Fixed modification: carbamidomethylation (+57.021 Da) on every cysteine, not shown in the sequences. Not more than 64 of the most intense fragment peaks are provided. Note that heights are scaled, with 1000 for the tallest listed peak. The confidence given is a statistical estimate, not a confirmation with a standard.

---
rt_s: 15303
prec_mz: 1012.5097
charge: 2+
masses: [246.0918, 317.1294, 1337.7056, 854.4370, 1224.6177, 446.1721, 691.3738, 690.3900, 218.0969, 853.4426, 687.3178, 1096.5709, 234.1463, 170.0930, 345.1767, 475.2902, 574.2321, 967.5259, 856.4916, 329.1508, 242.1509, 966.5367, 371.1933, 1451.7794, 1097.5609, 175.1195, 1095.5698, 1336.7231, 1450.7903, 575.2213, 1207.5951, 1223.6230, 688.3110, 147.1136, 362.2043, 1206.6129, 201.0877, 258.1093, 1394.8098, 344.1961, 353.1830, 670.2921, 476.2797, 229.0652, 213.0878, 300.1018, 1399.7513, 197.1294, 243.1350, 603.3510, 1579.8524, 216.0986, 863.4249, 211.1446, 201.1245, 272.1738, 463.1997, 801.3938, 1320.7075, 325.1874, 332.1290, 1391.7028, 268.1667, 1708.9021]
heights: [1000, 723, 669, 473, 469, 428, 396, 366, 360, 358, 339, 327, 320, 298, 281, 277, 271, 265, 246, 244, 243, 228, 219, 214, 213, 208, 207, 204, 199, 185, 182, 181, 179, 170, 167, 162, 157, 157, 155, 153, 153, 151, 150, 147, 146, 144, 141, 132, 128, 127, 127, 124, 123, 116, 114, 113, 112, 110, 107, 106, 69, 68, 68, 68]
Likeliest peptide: NMAEQIIQ[+0.9840]EIYSQIQSK
Confidence in the match: probable, 95%
Modified residues: deamidation on Q8
Molecular formula: C87H142N22O31S
Protein: Transketolase (TKT, P29401)
Residues: 265-281
Species: Homo sapiens
Measured neutral mass: 2023.005 Da
Annotation:
246.0918: b_2
317.1294: b_3
1337.7056: y_11
854.4370: y_14^2+
1224.6177: y_10
446.1721: b_4
690.3900: y_6
218.0969: a_2
853.4426: y_7
687.3178: b_6
234.1463: y_2
345.1767: y_3-17
475.2902: y_4
574.2321: b_5
242.1509: internal QI
966.5367: y_8
371.1933: internal EQI
1095.5698: y_9
1450.7903: y_12
1207.5951: y_10-17
147.1136: y_1
362.2043: y_3
1206.6129: y_10-18
201.0877: internal AE
258.1093: internal EQ
344.1961: y_3-18
353.1830: internal EQI-18
670.2921: b_6-17
229.0652: b_2-17
300.1018: b_3-17
243.1350: internal IQ[+0.9840]
603.3510: y_5
216.0986: internal SQ
332.1290: internal MAE

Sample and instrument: The sample was sourced from Homo sapiens. Conditions of this sample: material: colon mucosa biopsy (sigmoid); clinical group: healthy control; method: nanoLC C18, Q Exactive Plus, positive DDA, label-free. Digestion was done with trypsin. The fragmentation method was HCD.